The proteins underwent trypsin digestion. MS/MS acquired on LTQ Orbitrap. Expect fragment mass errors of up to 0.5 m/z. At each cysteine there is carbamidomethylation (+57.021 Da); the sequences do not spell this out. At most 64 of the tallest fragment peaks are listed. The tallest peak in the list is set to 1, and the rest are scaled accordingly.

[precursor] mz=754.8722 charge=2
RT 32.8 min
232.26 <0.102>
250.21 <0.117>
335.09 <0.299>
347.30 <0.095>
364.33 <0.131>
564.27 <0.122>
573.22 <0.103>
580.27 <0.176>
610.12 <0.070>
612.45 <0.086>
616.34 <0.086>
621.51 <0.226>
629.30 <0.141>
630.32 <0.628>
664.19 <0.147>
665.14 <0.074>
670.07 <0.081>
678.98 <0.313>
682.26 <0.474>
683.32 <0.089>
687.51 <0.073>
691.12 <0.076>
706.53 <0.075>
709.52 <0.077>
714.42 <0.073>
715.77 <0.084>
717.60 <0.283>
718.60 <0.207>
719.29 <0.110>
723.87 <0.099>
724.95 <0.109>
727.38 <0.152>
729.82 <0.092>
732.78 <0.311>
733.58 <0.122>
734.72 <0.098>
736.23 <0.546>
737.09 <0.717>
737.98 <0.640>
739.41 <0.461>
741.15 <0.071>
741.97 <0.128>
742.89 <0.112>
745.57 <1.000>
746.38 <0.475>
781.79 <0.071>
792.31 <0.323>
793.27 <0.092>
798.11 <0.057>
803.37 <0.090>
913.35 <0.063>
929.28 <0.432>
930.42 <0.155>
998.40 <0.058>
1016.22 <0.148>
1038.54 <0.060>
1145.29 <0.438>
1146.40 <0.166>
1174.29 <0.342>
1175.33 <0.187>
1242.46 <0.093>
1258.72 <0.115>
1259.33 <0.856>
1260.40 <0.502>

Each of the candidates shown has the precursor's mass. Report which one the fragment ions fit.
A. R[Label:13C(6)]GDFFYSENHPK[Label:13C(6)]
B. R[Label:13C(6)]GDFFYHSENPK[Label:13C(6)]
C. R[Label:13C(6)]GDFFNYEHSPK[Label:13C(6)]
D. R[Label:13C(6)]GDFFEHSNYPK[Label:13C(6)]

(B)
The b and y ion matches total 9 for A, 15 for B, 8 for C and 7 for D.

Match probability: 99%
Fragment matches: 250.21: y2+, 364.33: y3+, 580.27: y5+, 1174.29: y9+, 335.09: b3+, 629.30: b5+, 792.31: b6+, 929.28: b7+, 1016.22: b8+, 1145.29: b9+, 573.22: b9++, 1259.33: b10+, 630.32: b10++, 678.98: b11++, 998.40: b8-H2O+, 1242.46: b10-NH3+, 745.57: parent-H2O++, 793.27: b6+ iso1, 930.42: b7+ iso1, 1146.40: b9+ iso1, 1175.33: y9+ iso1, 1260.40: b10+ iso1